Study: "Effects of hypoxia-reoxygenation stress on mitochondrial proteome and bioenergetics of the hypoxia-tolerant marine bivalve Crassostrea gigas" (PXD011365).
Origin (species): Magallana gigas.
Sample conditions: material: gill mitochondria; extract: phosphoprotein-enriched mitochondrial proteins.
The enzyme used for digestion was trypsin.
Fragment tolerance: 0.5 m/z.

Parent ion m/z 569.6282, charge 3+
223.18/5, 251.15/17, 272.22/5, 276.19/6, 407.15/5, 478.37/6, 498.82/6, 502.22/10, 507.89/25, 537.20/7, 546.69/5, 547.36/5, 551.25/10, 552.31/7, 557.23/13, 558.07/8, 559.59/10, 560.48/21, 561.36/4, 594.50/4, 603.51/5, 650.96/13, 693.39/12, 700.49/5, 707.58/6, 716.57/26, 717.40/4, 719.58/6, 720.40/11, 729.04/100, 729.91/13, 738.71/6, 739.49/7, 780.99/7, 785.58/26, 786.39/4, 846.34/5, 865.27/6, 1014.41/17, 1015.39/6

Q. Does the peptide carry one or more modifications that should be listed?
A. No.

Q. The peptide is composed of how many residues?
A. It contains 16 residues.

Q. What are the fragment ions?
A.
m/z 276.19: y2
m/z 502.22: y4
m/z 846.34: y7
m/z 1014.41: y9
m/z 507.89: y9 2+
m/z 650.96: y12 2+
m/z 700.49: y13 2+
m/z 729.04: y14 2+
m/z 785.58: y15 2+
m/z 251.15: b2
m/z 407.15: b4
m/z 478.37: b5
m/z 693.39: b7
m/z 603.51: b12 2+
m/z 716.57: b14 2+
m/z 780.99: b15 2+
m/z 498.82: y9-H2O 2+
m/z 547.36: b6-H2O
m/z 223.18: a2
m/z 1015.39: y9 M+1

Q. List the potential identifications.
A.
* HLGVASKPATNEPEEK: 0.99